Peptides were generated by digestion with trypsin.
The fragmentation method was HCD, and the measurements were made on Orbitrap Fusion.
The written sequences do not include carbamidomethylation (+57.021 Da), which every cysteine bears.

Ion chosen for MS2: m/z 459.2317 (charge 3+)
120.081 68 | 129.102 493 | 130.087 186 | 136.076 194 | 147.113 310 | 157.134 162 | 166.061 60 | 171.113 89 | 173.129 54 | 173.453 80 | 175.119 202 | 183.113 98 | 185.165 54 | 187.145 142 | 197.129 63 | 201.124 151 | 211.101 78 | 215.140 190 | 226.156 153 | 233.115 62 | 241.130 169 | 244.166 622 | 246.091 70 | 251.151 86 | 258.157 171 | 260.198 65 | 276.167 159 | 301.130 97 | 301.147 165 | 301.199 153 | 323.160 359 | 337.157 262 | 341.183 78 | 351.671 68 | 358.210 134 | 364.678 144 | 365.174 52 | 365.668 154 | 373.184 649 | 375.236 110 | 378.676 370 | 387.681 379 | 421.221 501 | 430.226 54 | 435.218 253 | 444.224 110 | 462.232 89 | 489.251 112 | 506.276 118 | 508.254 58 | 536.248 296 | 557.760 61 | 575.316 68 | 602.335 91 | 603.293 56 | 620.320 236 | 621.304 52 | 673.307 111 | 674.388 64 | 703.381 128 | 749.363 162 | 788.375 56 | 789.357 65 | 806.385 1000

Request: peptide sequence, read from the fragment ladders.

For the precursor at m/z 459.2317 in charge state 3+, the neutral mass is 1374.673 Da.

y fragments, read from the C-terminus, starting with one water and one proton (19.018):
y1 147.113: +128.095 = K
y2 244.166: +97.053 = P
y3 358.210: +114.044 = N
y4 489.251: +131.041 = M
y5 602.335: +113.084 = L/I
y6 703.381: +101.046 = T
Remaining mass between the last y ion and MH+: 672.30 = a gap of unknown composition

In the b series, reading runs from the N-terminus and begins at a proton (1.007):
b2 258.157: +257.150 = possibly E + K, or R + T
b3 373.184: +115.027 = possibly D
b4 536.248: +163.064 = Y
b5 673.307: +137.059 = H

Partial sequence: <257.150><115.027>YHTLMNPK. L = Leu or Ile.

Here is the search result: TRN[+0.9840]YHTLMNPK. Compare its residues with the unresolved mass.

- TR: calculated 257.149, observed 257.150
- N[+0.9840]: calculated 115.027, observed 115.027
Calculated mass 1374.671 Da; observed 1374.673 Da.

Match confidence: very strong, 99%
Peak identities: y1-H2O (129.10); y1-NH3 (130.09); immonium Y (136.08); y1 (147.11); int TL-CO (187.15); int TL-H2O (197.13); int TL (215.14); y2-H2O (226.16); b2-NH3 (241.13); y2 (244.17); int MN (246.09); b2 (258.16); int YH (301.13); b5²⁺ (337.16); y3-NH3 (341.18); y3 (358.21); b3 (373.18); b6-H2O²⁺ (378.68); b6²⁺ (387.68); b7-H2O²⁺ (435.22); b7²⁺ (444.22); y4 (489.25); a4 (508.25); b4 (536.25); b9-H2O²⁺ (557.76); y5 (602.34); b5 (673.31); y6 (703.38)